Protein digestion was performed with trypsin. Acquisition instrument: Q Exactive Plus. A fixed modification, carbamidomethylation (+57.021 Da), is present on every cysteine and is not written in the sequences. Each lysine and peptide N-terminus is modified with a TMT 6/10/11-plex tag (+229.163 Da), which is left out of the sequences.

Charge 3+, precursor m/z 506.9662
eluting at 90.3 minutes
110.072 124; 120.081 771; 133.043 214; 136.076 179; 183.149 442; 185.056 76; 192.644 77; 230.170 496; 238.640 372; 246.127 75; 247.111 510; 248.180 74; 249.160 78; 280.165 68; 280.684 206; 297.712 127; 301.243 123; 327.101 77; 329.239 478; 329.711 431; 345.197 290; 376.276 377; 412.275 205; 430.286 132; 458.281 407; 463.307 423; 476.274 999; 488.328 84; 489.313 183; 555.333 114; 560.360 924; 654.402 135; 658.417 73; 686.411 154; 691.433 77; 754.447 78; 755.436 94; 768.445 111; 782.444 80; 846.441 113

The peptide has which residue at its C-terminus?
Residue: lysine (K).

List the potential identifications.
1) VM(ox)PICLPSK (99%)

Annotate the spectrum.
133.043 -> imm(C(cam)), 230.170 -> whole tag, 280.684 -> y3(2+), 301.243 -> a1, 329.239 -> b1, 376.276 -> y1, 412.275 -> b2-CH4SO, 463.307 -> y2, 476.274 -> b2, 560.360 -> y3, 658.417 -> a4, 686.411 -> b4, 782.444 -> b5-CH4SO, 846.441 -> b5

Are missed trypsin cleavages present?
The peptide contains none.

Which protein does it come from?
Haptoglobin (HP, P19006), residues 185 to 193; the same sequence is also encoded elsewhere (other genes: 2).

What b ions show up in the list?
b1, b2, b4 and b5.

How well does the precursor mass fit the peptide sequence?
The mass error is +3.4 ppm, as the calculated m/z is 506.9645.